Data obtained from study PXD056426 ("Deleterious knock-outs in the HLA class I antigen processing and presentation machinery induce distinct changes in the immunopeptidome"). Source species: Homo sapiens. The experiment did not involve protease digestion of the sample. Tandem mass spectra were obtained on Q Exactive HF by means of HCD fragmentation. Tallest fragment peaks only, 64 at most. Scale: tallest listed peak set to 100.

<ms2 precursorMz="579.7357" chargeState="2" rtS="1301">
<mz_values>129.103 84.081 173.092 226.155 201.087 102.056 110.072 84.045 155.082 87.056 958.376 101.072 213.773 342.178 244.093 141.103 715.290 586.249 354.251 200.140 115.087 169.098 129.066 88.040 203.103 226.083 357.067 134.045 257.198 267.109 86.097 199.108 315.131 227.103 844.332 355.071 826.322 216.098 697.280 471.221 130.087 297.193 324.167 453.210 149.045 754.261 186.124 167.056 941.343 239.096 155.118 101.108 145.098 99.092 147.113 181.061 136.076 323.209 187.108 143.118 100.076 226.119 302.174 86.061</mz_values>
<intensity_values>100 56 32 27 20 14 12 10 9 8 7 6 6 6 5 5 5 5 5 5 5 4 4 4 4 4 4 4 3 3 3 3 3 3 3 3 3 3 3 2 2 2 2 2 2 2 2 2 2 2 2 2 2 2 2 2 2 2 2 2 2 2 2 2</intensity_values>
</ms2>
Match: AENEEDEHSV
Match confidence: very strong
Elemental formula: C45H67N13O23; Calculated mass: 1157.4473 Da; Cleavages seen: 6 of 9; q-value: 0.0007; Source protein: Rho GDP-dissociation inhibitor 1 (ARHGDIA, P52565); Location: 16-25; Taxon: Homo sapiens; Measured neutral mass: 1157.457 Da; Residues whose order the peaks leave open: A1-E2, H8-V10
Annotated peaks:
m/z 342.178: y3
m/z 471.221: y4
m/z 586.249: y5
m/z 715.290: y6
m/z 844.332: y7
m/z 958.376: y8
m/z 201.087: b2
m/z 315.131: b3
m/z 100.076: y1-H2O
m/z 187.108: y2-H2O
m/z 324.167: y3-H2O
m/z 453.210: y4-H2O
m/z 697.280: y6-H2O
m/z 826.322: y7-H2O
m/z 941.343: y8-NH3
m/z 173.092: a2
m/z 84.045: immonium E-H2O
m/z 87.056: immonium N
m/z 88.040: immonium D
m/z 102.056: immonium E
m/z 110.072: immonium H